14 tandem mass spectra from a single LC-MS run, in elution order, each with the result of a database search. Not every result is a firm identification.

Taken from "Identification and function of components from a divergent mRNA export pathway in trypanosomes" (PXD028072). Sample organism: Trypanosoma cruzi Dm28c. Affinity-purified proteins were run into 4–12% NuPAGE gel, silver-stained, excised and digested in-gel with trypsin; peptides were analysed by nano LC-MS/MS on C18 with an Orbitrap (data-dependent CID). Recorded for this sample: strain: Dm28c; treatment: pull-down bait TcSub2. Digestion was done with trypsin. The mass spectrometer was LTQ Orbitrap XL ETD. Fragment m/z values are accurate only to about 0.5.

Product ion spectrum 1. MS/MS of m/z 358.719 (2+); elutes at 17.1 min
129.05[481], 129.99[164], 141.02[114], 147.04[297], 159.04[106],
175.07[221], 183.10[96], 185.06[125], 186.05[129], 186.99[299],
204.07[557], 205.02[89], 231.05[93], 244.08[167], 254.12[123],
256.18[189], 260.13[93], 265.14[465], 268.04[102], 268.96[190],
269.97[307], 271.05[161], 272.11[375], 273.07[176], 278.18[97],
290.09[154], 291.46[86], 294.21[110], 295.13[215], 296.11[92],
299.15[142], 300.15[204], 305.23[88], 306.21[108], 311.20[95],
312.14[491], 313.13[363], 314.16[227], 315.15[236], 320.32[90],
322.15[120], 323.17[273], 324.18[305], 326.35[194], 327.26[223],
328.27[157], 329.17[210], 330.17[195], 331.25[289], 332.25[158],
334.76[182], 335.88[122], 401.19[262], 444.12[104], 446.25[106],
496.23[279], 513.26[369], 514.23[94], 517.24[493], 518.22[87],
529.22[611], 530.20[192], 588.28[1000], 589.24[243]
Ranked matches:
1. KAALEGK [80%]
Peaks accounted for:
- 129.05: y1-H2O
- 147.04: y1
- 183.10: b2-NH3
- 186.05: y2-H2O
- 204.07: y2
- 254.12: b3-NH3
- 315.15: y3-H2O
- 446.25: y4
- 496.23: b5-NH3
- 513.26: b5
- 514.23: b5 M+1
- 517.24: y5
- 518.22: y5 M+1
- 588.28: y6
- 589.24: y6 M+1

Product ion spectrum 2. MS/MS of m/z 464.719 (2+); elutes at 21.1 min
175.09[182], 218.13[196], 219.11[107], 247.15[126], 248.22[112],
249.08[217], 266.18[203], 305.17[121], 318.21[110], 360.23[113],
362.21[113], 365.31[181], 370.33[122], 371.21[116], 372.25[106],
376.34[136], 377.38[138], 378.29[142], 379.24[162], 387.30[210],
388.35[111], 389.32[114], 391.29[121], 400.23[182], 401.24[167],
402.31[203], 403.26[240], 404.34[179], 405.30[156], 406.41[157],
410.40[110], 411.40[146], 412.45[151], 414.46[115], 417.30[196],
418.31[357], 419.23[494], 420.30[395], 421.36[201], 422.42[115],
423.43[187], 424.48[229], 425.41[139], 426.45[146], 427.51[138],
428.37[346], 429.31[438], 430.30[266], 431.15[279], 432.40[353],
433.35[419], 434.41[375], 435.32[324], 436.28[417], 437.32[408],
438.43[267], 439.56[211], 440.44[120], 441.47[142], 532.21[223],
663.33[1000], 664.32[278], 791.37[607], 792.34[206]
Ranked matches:
1. HQMEVER [80%]
Peaks accounted for:
- 175.09: y1
- 249.08: b2-NH3
- 266.18: b2
- 379.24: b3-H2O
- 403.26: y3
- 532.21: y4
- 663.33: y5
- 664.32: y5 M+1
- 791.37: y6
- 792.34: y6 M+1

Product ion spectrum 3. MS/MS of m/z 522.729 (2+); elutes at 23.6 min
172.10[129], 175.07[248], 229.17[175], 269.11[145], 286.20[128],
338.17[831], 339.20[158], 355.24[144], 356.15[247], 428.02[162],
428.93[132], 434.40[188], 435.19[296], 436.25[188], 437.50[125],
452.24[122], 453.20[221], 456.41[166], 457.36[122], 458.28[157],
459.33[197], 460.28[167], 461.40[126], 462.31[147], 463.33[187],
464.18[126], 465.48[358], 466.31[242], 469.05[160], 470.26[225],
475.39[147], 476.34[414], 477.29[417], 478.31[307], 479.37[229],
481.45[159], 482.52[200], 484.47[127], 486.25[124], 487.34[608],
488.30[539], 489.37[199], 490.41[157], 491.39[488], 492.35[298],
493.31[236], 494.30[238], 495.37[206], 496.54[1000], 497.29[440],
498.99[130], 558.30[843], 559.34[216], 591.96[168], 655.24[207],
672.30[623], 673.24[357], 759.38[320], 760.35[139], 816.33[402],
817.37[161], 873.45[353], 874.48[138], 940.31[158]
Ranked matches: no reliable match

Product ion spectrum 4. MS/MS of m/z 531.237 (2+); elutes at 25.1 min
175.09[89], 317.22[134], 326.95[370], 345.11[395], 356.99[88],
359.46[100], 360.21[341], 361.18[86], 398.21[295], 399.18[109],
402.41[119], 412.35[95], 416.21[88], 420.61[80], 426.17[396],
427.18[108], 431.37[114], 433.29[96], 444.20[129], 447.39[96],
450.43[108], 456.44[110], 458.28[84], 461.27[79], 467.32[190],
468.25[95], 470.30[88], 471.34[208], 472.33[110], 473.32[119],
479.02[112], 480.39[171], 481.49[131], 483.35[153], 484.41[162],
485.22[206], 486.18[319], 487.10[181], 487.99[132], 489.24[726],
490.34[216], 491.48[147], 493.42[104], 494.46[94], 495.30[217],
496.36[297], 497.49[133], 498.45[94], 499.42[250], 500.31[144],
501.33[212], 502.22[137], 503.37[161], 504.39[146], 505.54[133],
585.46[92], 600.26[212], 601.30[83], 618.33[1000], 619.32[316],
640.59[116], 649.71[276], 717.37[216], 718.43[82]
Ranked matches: no reliable match

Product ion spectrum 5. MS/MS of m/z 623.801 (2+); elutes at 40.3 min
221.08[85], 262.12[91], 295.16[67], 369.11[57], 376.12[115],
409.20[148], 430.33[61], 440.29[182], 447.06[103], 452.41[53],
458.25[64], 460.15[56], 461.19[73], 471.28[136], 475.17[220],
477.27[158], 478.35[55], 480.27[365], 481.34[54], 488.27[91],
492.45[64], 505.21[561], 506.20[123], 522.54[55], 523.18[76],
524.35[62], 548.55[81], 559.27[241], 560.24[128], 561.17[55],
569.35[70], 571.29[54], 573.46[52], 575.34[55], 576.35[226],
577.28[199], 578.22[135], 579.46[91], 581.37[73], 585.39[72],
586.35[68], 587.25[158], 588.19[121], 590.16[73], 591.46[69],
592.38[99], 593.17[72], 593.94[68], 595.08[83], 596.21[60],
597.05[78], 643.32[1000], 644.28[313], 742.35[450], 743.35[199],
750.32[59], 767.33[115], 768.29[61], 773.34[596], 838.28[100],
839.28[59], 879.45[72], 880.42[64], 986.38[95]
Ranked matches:
1. (pyro)-QAANHVYAFSR [95%]
Elemental formula: C56H79N17O16 | Organism: Trypanosoma cruzi | Order not shown by the fragments: Q1-N4, S10-R11
Peaks accounted for:
- 262.12: y2
- 409.20: y3
- 440.29: y7 2+
- 480.27: y4
- 481.34: y4 M+1
- 488.27: b5-NH3 or y8-H2O 2+
- 505.21: b5
- 506.20: b5 M+1
- 559.27: y10-H2O 2+
- 587.25: b6-NH3
- 643.32: y5
- 644.28: y5 M+1
- 742.35: y6
- 743.35: y6 M+1
- 750.32: b7-NH3
- 767.33: b7
- 768.29: b7 M+1
- 838.28: b8
- 839.28: b8 M+1
- 879.45: y7

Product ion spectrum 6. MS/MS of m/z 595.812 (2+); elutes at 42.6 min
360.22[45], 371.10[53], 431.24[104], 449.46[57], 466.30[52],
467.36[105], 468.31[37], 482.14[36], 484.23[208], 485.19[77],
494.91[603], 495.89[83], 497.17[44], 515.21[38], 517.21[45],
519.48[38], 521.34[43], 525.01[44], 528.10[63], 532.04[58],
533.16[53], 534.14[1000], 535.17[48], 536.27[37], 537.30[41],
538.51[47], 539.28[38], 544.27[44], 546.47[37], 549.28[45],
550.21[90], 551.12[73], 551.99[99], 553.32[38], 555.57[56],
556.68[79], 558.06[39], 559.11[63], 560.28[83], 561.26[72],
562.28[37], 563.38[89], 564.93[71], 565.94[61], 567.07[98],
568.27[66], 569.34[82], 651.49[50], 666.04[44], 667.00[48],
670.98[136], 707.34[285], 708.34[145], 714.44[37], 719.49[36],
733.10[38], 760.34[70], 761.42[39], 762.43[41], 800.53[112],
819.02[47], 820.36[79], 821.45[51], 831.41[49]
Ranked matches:
1. SDPAILYANAR [80%]
Peaks accounted for:
- 360.22: y3
- 371.10: b4
- 431.24: y4
- 484.23: b5
- 485.19: b5 M+1
- 494.91: y9 2+
- 707.34: y6
- 708.34: y6 M+1
- 760.34: b7
- 761.42: b7 M+1
- 820.36: y7
- 821.45: y7 M+1
- 831.41: b8

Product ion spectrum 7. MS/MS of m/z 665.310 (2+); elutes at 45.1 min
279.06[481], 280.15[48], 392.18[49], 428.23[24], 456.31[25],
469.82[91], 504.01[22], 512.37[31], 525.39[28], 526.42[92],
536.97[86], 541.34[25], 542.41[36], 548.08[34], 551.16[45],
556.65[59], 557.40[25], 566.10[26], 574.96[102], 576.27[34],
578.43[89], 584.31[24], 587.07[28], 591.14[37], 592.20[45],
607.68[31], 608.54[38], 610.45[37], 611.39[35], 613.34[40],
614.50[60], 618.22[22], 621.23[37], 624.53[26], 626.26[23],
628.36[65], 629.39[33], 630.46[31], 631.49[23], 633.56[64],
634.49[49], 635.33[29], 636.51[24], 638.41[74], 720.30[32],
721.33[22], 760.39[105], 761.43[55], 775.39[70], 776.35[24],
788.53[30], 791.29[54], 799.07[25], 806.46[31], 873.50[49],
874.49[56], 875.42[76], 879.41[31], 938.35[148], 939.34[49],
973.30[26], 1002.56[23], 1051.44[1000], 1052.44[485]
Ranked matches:
1. RAAEYEAM(ox)IPY [95%]
Elemental formula: C59H88N14O19S | Order not shown by the fragments: R1-E4, Y5-E6
Peaks accounted for:
- 279.06: y2
- 392.18: y3
- 428.23: b4
- 469.82: b8 2+
- 526.42: b9 2+
- 574.96: b10 2+
- 720.30: b6
- 791.29: b7
- 938.35: b8
- 939.34: b8 M+1
- 1051.44: b9
- 1052.44: b9 M+1

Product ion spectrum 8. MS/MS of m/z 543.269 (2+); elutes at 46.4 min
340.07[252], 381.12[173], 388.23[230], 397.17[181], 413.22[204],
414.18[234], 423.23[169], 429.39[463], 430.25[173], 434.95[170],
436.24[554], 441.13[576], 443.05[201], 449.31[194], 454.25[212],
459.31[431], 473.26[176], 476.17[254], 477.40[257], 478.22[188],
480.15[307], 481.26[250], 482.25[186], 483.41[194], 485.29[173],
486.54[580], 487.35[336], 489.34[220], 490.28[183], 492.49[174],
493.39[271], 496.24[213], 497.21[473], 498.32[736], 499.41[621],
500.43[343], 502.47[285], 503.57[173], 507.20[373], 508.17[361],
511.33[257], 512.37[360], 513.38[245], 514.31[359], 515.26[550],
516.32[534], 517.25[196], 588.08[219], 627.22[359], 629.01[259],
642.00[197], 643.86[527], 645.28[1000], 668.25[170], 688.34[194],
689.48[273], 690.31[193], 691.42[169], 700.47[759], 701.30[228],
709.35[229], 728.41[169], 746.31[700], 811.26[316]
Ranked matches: none found

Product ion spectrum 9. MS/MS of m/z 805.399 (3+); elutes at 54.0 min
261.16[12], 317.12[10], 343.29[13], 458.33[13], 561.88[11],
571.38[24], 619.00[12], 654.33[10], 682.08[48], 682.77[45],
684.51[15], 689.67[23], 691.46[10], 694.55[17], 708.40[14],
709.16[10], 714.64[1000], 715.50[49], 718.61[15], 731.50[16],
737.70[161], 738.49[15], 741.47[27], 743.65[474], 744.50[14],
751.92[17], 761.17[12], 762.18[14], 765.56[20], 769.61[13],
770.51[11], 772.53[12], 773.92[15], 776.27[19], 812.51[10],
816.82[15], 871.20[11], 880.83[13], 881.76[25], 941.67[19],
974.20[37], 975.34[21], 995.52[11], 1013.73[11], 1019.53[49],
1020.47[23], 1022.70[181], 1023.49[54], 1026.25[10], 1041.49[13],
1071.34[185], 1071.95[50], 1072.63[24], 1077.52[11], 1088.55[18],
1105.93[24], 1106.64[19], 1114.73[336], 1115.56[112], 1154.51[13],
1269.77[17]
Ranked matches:
1. SVSPPWEEDRVINTDIDNVTK [99%]
Elemental formula: C104H164N28O38 | Organism: Trypanosoma cruzi | Order not shown by the fragments: S1-V2, W6-I12, N13-K21
Peaks accounted for:
- 682.08: y17 3+
- 714.64: y18 3+
- 737.70: y19-H2O 3+ or y19-NH3 3+
- 743.65: y19 3+
- 974.20: y16 2+
- 1019.53: y9
- 1020.47: y9 M+1
- 1022.70: y17 2+
- 1071.34: y18 2+
- 1114.73: y19 2+

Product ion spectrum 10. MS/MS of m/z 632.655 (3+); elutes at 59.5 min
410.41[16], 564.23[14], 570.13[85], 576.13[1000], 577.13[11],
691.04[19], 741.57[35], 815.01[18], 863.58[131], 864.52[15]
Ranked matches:
1. GLPFTSTEEDLREFVR [90%]
Elemental formula: C84H130N22O28 | Organism: Trypanosoma cruzi | Order not shown by the fragments: G1-L2, P3-F4, T5-R16
Peaks accounted for:
- 570.13: y14-H2O 3+
- 576.13: y14 3+
- 741.57: y12 2+
- 863.58: y14 2+

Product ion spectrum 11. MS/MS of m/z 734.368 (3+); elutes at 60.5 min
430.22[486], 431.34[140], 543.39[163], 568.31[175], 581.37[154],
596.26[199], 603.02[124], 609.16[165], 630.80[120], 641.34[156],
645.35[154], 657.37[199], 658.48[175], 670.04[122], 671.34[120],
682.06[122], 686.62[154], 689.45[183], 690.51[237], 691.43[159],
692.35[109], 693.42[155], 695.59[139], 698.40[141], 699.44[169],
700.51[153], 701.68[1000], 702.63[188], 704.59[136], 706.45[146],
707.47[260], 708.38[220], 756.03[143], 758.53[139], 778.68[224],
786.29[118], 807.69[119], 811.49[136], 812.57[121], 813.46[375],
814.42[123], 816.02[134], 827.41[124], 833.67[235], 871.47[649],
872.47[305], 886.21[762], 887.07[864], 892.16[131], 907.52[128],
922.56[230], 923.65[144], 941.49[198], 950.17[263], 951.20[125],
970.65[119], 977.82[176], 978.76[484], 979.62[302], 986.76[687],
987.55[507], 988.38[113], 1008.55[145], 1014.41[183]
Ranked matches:
1. TQPAAAMDVEFVQGVNLPGEK [99%]
Elemental formula: C96H153N25O32S | Organism: Trypanosoma cruzi | Order not shown by the fragments: T1-Q2, P3-M7, V9-E10, G14-V15, P18-K21
Peaks accounted for:
- 430.22: y4
- 431.34: y4 M+1
- 543.39: y5
- 581.37: b11 2+
- 630.80: b12 2+
- 657.37: y6
- 671.34: b7
- 786.29: b8
- 813.46: y8
- 814.42: y8 M+1
- 886.21: b17 2+
- 941.49: y9
- 986.76: y19 2+
- 1014.41: b10

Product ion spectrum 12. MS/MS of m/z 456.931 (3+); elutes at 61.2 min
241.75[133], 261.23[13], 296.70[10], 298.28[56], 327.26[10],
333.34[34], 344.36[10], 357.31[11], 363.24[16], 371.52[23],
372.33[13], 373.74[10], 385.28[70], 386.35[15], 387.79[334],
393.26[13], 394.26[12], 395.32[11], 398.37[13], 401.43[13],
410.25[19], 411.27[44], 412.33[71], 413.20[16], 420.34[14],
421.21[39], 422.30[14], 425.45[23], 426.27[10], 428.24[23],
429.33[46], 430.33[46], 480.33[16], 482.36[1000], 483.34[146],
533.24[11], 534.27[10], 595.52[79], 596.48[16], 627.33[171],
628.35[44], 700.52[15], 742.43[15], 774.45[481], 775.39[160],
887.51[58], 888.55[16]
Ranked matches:
1. HGLTAFFLPPLR [90%]
Elemental formula: C67H101N17O14 | Organism: Trypanosoma cruzi | Order not shown by the fragments: H1-F6, P10-R12
Peaks accounted for:
- 241.75: y4 2+
- 298.28: y5 2+
- 385.28: y3
- 386.35: y3 M+1
- 387.79: b7 2+
- 482.36: y4
- 483.34: y4 M+1
- 595.52: y5
- 596.48: y5 M+1
- 627.33: b6
- 628.35: b6 M+1
- 774.45: b7
- 775.39: b7 M+1
- 887.51: b8
- 888.55: b8 M+1

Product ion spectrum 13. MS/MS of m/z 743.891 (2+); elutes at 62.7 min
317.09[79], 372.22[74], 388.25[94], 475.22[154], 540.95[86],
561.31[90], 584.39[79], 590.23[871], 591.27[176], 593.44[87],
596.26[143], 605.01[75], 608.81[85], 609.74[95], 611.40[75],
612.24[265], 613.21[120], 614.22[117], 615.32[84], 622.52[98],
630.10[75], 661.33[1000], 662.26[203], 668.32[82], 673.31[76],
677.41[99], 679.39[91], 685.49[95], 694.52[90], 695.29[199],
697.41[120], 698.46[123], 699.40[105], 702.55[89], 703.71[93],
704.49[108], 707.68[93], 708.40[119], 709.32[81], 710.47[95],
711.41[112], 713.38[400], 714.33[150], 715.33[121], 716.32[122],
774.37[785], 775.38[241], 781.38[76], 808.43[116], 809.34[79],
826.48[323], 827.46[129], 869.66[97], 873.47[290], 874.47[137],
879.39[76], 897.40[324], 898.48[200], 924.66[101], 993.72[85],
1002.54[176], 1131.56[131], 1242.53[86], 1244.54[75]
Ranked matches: unidentified

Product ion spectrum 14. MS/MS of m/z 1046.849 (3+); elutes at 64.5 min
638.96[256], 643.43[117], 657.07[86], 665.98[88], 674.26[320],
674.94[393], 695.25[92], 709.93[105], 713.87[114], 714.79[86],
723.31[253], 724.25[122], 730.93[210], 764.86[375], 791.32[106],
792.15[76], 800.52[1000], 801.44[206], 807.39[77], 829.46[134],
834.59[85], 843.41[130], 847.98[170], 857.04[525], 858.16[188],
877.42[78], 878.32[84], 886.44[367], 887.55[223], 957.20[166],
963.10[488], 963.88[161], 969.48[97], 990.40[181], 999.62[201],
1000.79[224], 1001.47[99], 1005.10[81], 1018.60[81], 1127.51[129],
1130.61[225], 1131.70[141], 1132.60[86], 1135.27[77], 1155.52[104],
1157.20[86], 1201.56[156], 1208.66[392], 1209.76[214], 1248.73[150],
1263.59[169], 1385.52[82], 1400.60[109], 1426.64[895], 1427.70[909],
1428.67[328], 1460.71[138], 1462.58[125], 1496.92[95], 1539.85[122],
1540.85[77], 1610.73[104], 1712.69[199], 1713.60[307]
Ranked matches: unknown